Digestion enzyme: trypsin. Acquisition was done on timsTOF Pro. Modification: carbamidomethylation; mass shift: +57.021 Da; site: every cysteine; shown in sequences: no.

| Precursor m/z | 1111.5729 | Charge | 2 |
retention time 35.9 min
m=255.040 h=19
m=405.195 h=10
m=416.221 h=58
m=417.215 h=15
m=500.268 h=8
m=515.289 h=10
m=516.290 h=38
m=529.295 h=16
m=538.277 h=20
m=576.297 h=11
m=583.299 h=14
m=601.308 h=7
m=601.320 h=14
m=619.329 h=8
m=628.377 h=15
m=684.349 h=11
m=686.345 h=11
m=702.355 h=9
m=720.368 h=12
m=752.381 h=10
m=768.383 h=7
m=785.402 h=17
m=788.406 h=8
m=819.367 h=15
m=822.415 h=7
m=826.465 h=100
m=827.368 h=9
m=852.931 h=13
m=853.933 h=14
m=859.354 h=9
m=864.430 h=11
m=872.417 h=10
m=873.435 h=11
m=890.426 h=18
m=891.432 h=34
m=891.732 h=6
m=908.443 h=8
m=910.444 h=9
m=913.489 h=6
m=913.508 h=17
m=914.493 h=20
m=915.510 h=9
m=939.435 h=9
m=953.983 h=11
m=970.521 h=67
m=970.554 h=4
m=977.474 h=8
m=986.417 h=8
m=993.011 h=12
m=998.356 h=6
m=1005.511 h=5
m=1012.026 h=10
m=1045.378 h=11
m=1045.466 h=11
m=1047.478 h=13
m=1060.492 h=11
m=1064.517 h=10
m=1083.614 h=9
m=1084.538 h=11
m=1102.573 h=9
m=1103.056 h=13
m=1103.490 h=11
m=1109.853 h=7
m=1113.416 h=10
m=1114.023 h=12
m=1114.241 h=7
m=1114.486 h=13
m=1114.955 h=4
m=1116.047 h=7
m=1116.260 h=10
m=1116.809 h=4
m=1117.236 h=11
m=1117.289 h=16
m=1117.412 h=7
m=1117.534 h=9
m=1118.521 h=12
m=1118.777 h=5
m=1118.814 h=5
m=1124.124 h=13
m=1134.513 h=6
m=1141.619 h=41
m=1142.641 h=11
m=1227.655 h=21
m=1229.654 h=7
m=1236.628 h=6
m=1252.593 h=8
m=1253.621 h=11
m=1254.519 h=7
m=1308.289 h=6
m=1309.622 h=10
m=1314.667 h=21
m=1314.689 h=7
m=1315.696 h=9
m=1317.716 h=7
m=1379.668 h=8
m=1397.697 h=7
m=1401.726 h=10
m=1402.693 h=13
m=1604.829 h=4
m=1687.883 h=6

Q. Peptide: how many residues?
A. Peptide length = 23 residues.

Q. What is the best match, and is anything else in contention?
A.
#1 TTITTTTTSSSGLGSPTIVGSPR, 99%

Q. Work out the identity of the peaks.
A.
mz,ion
416.221,y4
515.289,y5
628.377,y6
826.465,y8
913.508,y9
970.521,y10
1083.614,y11
1227.655,y13
1314.689,y14
1401.726,y15
852.931,y18 2+
953.983,y20 2+
619.329,b6
720.368,b7
908.443,b9
1252.593,b13
1309.622,b14
500.268,b5-H2O
601.320,b6-H2O
702.355,b7-H2O
890.426,b9-H2O
977.474,b10-H2O
1064.517,b11-H2O
1102.573,precursor-H2O 2+
1103.056,precursor-NH3 2+
405.195,internal TTTT
1315.696,y14 M+1